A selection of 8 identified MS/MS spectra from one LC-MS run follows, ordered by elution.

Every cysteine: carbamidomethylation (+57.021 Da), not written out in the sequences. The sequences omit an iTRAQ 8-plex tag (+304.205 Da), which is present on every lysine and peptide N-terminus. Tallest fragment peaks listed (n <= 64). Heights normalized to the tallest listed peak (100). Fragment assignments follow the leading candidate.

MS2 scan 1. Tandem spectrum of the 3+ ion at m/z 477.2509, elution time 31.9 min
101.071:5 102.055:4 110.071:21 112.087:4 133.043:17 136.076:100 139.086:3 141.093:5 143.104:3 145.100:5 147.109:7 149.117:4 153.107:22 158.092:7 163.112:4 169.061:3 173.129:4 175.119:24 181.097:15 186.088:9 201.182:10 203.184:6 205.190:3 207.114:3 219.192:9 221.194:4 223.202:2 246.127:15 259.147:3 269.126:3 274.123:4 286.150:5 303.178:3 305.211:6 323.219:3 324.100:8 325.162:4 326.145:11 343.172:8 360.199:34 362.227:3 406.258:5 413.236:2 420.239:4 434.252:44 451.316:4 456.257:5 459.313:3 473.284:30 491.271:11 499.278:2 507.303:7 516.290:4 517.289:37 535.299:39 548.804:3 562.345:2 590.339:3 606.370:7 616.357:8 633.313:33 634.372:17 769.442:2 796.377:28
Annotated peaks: 175.119 (y1 +R), 303.178 (y2 +Q), 360.199 (y3 +G), 473.284 (y4 +I), 633.313 (y5 +C), 796.377 (y6 +Y), 434.252 (b1 +E), 535.299 (b2 +T), 634.372 (b3 +V), 158.092 (y1-NH3), 286.150 (y2-NH3), 343.172 (y3-NH3), 456.257 (y4-NH3), 517.289 (b2-H2O), 616.357 (b3-H2O), 406.258 (a1), 507.303 (a2), 186.088 (int. GQ), 246.127 (int. CI-CO), 274.123 (int. CI), 324.100 (int. YC), 101.071 (Imm-Q), 102.055 (Imm-E), 112.087 (Imm-R-NH3), 133.043 (Imm-C(cam)), 136.076 (Imm-Y), 305.211 (whole tag)
Call: ETVYCIGQR, firm
Backbone bonds with an ion: 8 of 8 | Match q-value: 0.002 | Measured neutral mass: 1428.731 Da

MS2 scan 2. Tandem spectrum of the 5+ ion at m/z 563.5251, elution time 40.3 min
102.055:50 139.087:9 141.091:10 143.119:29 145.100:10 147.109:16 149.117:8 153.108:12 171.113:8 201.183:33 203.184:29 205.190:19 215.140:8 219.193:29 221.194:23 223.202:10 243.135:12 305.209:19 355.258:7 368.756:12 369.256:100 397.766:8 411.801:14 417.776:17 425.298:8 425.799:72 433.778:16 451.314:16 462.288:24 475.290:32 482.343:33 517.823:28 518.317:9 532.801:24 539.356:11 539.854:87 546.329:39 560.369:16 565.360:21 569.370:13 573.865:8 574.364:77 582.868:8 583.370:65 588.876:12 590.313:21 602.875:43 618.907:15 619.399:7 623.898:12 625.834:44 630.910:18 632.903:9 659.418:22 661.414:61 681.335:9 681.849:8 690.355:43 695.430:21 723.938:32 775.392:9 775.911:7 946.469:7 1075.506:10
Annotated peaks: 451.314 (y1 +K), 565.360 (y2 +N), 417.776 (y4 2+ +RL), 475.290 (y5 2+ +D), 532.801 (y6 2+ +D), 590.313 (y7 2+ +D), 625.834 (y8 2+ +A), 690.355 (y9 2+ +E), 775.392 (y11 2+ +GI), 369.256 (b1 2+ +K), 425.799 (b2 2+ +I), 482.343 (b3 2+ +L), 539.854 (b4 2+ +D), 583.370 (b5 2+ +S), 632.903 (b6 2+ +V), 661.414 (b7 2+ +G), 681.335 (y9-H2O 2+), 681.849 (y9-NH3 2+), 574.364 (b5-H2O 2+), 623.898 (b6-H2O 2+), 143.119 (int. GI-CO), 171.113 (int. GI), 215.140 (int. IE-CO), 243.135 (int. IE), 102.055 (Imm-E), 305.209 (whole tag)
Call: KILDSVGIEADDDRLNK, firm
Backbone bonds with an ion: 15 of 16 | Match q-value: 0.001 | Measured neutral mass: 2812.589 Da

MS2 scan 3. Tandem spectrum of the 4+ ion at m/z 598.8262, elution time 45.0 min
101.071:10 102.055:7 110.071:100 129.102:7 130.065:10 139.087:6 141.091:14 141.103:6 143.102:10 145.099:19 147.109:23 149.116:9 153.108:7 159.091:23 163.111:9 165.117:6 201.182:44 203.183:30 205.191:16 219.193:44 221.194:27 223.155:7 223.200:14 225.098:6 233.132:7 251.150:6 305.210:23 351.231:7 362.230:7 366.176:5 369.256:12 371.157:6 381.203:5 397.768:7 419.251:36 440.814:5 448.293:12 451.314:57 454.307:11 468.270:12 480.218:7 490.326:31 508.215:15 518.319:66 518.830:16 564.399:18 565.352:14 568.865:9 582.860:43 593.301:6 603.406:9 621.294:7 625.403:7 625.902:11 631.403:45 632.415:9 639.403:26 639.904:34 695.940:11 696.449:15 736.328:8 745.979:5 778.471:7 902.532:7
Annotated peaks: 451.314 (y1 +K), 565.352 (y2 +N), 362.230 (b1 +G), 419.251 (b2 +G), 518.319 (b3 +V), 631.403 (b4 +L), 778.471 (b5 +F), 490.326 (a3), 603.406 (a4), 366.176 (int. DHI), 621.294 (int. PGTDHI), 101.071 (Imm-Q), 110.071 (Imm-H), 159.091 (Imm-W), 305.210 (whole tag)
Call: GGVLFPGTDHIDQWNK, good
Backbone bonds with an ion: 7 of 15 | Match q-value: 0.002 | Measured neutral mass: 2391.276 Da

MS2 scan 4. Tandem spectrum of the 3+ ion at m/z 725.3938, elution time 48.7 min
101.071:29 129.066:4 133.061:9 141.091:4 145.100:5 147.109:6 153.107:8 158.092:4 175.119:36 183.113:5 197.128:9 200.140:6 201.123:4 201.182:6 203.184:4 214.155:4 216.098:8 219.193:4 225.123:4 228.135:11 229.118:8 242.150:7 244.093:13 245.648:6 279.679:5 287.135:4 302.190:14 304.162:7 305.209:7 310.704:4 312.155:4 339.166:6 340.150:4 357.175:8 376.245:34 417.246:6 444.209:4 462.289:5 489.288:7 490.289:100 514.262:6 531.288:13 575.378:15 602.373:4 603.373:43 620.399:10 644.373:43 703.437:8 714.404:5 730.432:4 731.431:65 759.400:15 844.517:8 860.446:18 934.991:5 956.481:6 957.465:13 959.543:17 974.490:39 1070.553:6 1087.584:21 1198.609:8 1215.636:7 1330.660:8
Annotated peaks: 175.119 (y1 +R), 304.162 (y2 +E), 417.246 (y3 +L), 531.288 (y4 +N), 644.373 (y5 +L), 759.400 (y6 +D), 860.446 (y7 +T), 974.490 (y8 +N), 1215.636 (y10 +QL), 1330.660 (y11 +D), 376.245 (b1 +A), 490.289 (b2 +N), 603.373 (b3 +L), 731.431 (b4 +Q), 844.517 (b5 +I), 959.543 (b6 +D), 158.092 (y1-NH3), 287.135 (y2-NH3), 514.262 (y4-NH3), 956.481 (y8-H2O), 957.465 (y8-NH3), 1070.553 (y9-NH3), 1198.609 (y10-NH3), 714.404 (b4-NH3), 575.378 (a3), 703.437 (a4), 1087.584 (precursor 2+), 200.140 (int. NL-CO), 201.123 (int. ID-CO), 214.155 (int. LQ-CO), 216.098 (int. NT), 228.135 (int. NL), 229.118 (int. ID), 242.150 (int. LQ), 244.093 (int. DQ), 357.175 (int. QID), 444.209 (int. LNTD), 101.071 (Imm-Q)
Call: ANLQIDQLNTDLNLER, firm
Backbone bonds with an ion: 14 of 15 | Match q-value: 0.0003 | Measured neutral mass: 2173.160 Da

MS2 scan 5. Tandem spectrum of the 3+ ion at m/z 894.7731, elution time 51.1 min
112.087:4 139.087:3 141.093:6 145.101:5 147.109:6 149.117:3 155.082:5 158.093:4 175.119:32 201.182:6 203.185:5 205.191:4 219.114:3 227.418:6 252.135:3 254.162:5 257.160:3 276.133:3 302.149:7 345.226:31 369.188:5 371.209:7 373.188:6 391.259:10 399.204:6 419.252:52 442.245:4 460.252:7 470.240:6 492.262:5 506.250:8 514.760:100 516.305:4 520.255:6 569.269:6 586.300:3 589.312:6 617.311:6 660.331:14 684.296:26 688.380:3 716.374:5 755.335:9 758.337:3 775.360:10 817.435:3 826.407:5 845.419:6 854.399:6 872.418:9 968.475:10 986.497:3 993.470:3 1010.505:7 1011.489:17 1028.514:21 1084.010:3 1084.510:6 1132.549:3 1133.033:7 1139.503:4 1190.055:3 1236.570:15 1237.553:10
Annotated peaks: 175.119 (y1 +R), 345.226 (y3 +AV), 460.252 (y4 +D), 660.331 (y6 +AE), 775.360 (y7 +D), 1028.514 (y9 +PR), 514.760 (y9 2+), 1084.010 (y19 2+), 1132.549 (y20 2+ +P), 419.252 (b1 +N), 516.305 (b2 +P), 158.093 (y1-NH3), 257.160 (y2-NH3), 442.245 (y4-H2O), 758.337 (y7-NH3), 1010.505 (y9-H2O), 1011.489 (y9-NH3), 506.250 (y9-NH3 2+), 391.259 (a1), 155.082 (int. PG), 219.114 (int. FA), 252.135 (int. PPG), 254.162 (int. PR), 276.133 (int. GFA), 302.149 (int. PGF), 369.188 (int. DPR), 373.188 (int. PGFA), 399.204 (int. PPGF), 470.240 (int. PPGFA), 520.255 (int. PGFAF), 569.269 (int. PRDAE), 617.311 (int. PPGFAF), 684.296 (int. PRDAED), 112.087 (Imm-R-NH3), 1084.510 (y19 2+ 13C)
Call: NPPGFAFVEFEDPRDAEDAVR, good
Backbone bonds with an ion: 8 of 20 | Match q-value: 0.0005 | Protein match: Serine/arginine-rich splicing factor 7 (SRSF7, A0A8C2PH42) | Position in protein: 45-65 | Measured neutral mass: 2681.297 Da

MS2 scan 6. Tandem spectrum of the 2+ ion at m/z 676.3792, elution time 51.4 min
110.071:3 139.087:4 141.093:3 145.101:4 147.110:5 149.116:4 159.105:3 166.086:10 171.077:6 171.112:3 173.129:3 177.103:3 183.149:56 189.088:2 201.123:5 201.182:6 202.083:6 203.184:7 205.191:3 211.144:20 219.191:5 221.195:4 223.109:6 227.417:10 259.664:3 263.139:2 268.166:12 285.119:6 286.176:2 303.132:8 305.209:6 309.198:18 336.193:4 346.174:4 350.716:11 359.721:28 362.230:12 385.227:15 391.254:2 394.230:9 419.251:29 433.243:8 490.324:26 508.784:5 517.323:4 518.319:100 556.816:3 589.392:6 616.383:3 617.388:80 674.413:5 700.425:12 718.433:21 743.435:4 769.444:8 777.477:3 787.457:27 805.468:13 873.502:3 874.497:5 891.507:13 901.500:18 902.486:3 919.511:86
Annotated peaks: 166.086 (y1 +F), 223.109 (y2 +G), 336.193 (y3 +L), 433.243 (y4 +P), 362.230 (b1 +G), 419.251 (b2 +G), 518.319 (b3 +V), 617.388 (b4 +V), 718.433 (b5 +T), 805.468 (b6 +S), 919.511 (b7 +N), 700.425 (b5-H2O), 787.457 (b6-H2O), 901.500 (b7-H2O), 902.486 (b7-NH3), 391.254 (a2), 490.324 (a3), 589.392 (a4), 777.477 (a6), 171.077 (int. TS-H2O), 171.112 (int. LG), 173.129 (int. VT-CO), 183.149 (int. PL-CO), 189.088 (int. TS), 201.123 (int. VT), 202.083 (int. SN), 211.144 (int. PL), 268.166 (int. PLG), 305.209 (whole tag)
Call: GGVVTSNPLGF, firm
Backbone bonds with an ion: 10 of 10 | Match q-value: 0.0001 | Protein match: Very long-chain specific acyl-CoA dehydrogenase, mitochondrial (ACADVL, A0A452G2D9) | Position in protein: 645-655 | Measured neutral mass: 1350.744 Da

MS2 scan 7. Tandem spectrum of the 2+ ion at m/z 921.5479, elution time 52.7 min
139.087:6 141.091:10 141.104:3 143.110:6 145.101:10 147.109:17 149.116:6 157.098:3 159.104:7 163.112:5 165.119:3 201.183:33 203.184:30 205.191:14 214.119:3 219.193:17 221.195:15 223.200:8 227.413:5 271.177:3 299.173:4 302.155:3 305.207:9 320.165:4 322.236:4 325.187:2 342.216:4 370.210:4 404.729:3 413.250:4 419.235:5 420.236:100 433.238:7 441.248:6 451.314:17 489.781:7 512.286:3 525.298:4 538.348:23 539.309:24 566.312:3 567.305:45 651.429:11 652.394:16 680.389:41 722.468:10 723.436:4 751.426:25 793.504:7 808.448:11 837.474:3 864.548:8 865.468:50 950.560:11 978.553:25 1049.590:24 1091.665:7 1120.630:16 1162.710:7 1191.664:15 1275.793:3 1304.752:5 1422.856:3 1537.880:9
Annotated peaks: 451.314 (y1 +K), 538.348 (y2 +S), 651.429 (y3 +I), 722.468 (y4 +A), 793.504 (y5 +A), 864.548 (y6 +A), 1091.665 (y9 +GGI), 1162.710 (y10 +A), 1275.793 (y11 +L), 1422.856 (y12 +F), 420.236 (b1 +D), 567.305 (b2 +F), 680.389 (b3 +L), 751.426 (b4 +A), 808.448 (b5 +G), 865.468 (b6 +G), 978.553 (b7 +I), 1049.590 (b8 +A), 1120.630 (b9 +A), 1191.664 (b10 +A), 1304.752 (b11 +I), 539.309 (a2), 652.394 (a3), 723.436 (a4), 837.474 (a6), 950.560 (a7), 214.119 (int. AAA), 299.173 (int. LAGG)
Call: DFLAGGIAAAISK, firm
Backbone bonds with an ion: 12 of 12 | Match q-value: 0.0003 | Protein match: ADP/ATP translocase (SLC25A6, A0A452EB34) | Position in protein: 11-23 | Measured neutral mass: 1841.081 Da

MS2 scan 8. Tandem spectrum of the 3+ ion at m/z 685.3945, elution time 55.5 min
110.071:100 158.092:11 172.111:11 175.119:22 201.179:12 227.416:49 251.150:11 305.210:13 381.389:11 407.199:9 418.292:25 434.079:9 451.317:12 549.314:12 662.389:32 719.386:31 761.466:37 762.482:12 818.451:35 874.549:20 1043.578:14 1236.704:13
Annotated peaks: 175.119 (y1 +R), 549.314 (y5), 662.389 (y6 +L), 761.466 (y7 +V), 874.549 (y8 +L), 1236.704 (y11 +PQH), 418.292 (b1 +I), 719.386 (b4 +EDG), 818.451 (b5 +V), 1043.578 (b7 +PQ), 158.092 (y1-NH3), 251.150 (int. HL), 110.071 (Imm-H), 305.210 (whole tag)
Call: IEDGVPQHLVLFLGGR, firm
Backbone bonds with an ion: 9 of 15 | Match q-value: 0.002 | Measured neutral mass: 2053.162 Da

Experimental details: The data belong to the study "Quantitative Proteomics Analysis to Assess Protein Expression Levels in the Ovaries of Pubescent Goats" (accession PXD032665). Derived from Capra hircus. Recorded for this sample: strain: Anhui white goat; material: ovary; itraq mix: prepubertal and pubertal ovaries. Proteins were cut into peptides with trypsin. Data acquired on Q Exactive HF.